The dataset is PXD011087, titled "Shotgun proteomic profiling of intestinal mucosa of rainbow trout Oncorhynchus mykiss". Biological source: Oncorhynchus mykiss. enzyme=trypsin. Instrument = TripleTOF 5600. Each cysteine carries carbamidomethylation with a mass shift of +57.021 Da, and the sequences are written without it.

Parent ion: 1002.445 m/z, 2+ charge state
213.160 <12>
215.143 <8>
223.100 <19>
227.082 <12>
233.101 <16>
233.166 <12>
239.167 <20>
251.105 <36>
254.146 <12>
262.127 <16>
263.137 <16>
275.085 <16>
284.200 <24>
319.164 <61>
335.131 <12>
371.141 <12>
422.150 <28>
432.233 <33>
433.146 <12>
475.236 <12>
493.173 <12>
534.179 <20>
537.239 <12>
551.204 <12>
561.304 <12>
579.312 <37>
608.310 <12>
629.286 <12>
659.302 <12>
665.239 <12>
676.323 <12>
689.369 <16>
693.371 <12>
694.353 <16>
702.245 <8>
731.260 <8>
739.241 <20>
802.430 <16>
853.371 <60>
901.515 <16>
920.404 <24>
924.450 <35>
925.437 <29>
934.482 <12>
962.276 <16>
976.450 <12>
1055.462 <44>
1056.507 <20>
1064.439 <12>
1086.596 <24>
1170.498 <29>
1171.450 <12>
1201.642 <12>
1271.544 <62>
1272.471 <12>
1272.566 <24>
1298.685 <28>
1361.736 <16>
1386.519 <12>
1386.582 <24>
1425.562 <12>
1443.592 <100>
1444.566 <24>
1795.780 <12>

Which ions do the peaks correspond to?
mz,ion
319.16,y3+ +GDK
579.31,y5+ +FL
853.37,y7+ +CN
1055.46,y9+ +MA
1170.50,y10+ +D
1271.54,y11+ +T
1386.58,y12+ +D
1443.59,y13+ +G
284.20,b3+ +ALV
561.30,b5+ +YN
1425.56,b13+
676.32,y6-NH3+
422.15,int(CNF)

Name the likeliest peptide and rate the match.
  ALVYNGDTDMACNFLGDK (99%)

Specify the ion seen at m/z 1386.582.
m/z 1386.582 is assigned as y12+, that is, the last 12 residues (DTDMACNFLGDK), charge 1+.

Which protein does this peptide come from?
Carboxypeptidase (si:ch211-122f10.4, A0A8C7W7D9), residues 384 to 401 (other genes whose proteins hold it: 3).